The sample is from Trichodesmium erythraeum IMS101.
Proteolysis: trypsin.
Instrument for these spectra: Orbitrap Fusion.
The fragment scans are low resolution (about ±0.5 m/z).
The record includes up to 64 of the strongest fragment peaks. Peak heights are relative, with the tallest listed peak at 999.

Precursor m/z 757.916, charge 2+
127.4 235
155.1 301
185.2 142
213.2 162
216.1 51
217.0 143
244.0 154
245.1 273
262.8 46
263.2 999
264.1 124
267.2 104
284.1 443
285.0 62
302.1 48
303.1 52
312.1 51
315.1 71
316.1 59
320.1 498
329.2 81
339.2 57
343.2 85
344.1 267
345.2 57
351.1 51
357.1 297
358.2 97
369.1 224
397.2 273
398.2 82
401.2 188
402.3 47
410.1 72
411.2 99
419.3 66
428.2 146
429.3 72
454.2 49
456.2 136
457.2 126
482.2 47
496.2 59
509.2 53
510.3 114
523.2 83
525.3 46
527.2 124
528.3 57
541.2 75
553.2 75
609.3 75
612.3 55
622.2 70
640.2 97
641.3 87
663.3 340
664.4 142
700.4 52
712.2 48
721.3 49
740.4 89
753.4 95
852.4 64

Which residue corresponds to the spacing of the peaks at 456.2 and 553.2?
The distance between the peaks is 97.0, which fits the residue mass of proline (P), 97.1.

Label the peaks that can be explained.
| m/z | ion |
|---|---|
| 263.2 | y2+ +PF |
| 320.1 | y3+ +G |
| 419.3 | y4+ +V |
| 663.3 | y6+ +PF |
| 213.2 | b2+ +IV |
| 357.1 | b4+ +SG |
| 456.2 | b5+ +V |
| 553.2 | b6+ +P |
| 852.4 | b9+ +DAI |
| 245.1 | y2-H2O+ |
| 302.1 | y3-H2O+ |
| 303.1 | y3-NH3+ |
| 401.2 | y4-H2O+ |
| 339.2 | b4-H2O+ |
| 721.3 | b8-H2O+ |
| 185.2 | a2+ |
| 329.2 | a4+ |
| 428.2 | a5+ |
| 525.3 | a6+ |
| 358.2 | b4+ iso1 |
| 402.3 | y4-H2O+ iso1 |
| 664.4 | y6+ iso1 |

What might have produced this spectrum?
{"IVSGVPDAIPFVGPF": "99%"}

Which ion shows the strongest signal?
What appears at m/z 263.2 is y2+, namely the last 2 residues (PF), charge 1+.

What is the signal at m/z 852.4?
The peak at m/z 852.4 belongs to b9+, i.e. the first 9 residues (IVSGVPDAI), charge 1+.